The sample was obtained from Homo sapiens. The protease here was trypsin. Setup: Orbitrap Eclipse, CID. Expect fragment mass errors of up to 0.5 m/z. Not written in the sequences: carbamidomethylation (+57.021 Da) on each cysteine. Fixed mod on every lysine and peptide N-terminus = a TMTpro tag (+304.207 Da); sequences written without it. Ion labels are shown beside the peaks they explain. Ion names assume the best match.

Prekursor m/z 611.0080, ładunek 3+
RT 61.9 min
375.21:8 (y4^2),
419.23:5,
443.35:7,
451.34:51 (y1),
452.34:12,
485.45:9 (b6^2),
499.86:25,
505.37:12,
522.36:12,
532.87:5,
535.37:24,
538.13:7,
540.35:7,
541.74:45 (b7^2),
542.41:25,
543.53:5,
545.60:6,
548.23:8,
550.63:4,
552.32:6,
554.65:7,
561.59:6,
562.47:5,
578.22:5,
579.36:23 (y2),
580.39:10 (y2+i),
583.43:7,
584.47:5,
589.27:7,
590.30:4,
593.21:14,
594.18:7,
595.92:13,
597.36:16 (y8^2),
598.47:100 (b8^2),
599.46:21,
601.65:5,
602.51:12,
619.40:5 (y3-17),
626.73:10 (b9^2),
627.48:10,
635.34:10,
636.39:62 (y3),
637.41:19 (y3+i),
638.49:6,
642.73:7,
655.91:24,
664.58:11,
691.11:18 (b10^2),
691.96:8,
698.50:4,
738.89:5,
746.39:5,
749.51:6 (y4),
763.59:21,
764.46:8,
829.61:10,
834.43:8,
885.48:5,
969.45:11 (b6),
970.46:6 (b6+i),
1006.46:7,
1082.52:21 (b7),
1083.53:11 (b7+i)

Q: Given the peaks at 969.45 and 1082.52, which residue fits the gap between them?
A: The gap comes to 113.07. The residue that fits is leucine or isoleucine (L/I), residue mass 113.08.

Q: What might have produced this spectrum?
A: FGESDELIGQK (firm)